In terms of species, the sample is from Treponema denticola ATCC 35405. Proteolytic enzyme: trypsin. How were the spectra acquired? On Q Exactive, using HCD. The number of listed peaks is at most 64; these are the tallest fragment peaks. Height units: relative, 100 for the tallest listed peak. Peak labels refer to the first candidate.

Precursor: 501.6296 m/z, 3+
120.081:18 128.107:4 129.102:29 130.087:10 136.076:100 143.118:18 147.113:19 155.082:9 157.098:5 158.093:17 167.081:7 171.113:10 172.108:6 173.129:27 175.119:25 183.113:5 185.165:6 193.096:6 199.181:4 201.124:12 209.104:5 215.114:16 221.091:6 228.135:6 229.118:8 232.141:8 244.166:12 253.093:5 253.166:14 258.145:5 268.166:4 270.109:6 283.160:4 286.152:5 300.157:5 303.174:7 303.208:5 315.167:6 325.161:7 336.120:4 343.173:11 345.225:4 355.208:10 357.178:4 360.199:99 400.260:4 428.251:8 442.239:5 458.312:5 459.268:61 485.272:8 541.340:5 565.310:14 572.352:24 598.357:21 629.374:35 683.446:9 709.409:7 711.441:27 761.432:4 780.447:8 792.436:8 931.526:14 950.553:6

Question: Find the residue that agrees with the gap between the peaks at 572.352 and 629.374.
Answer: The peaks are 57.022 apart, matching glycine (G) with residue mass 57.021.

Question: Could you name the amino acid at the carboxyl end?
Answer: R, that is, arginine.

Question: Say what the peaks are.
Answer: 175.119 y1, 232.141 y2, 360.199 y4, 459.268 y5, 572.352 y6, 629.374 y7, 792.436 y8, 315.167 b3, 428.251 b4, 541.340 b5, 598.357 b6, 711.441 b7, 931.526 b9, 158.093 y1-17, 215.114 y2-17, 286.152 y3-17, 343.173 y4-17, 442.239 y5-17, 683.446 a7, 129.102 int(VG-28), 143.118 int(LG-28), 157.098 int(VG), 171.113 int(LG), 193.096 int(YG-28), 221.091 int(YG), 228.135 int(VGA), 300.157 int(GEI), 136.076 Imm-Y

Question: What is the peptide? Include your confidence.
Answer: KGEILGLYGLVGAGR
Confidence: 99%

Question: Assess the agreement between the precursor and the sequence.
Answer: The calculated value is m/z 501.6278, and the resulting error is +3.5 ppm.

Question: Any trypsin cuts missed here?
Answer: Missed after K1; count 1.

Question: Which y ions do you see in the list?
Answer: y1, y2, y4, y5, y6, y7 and y8.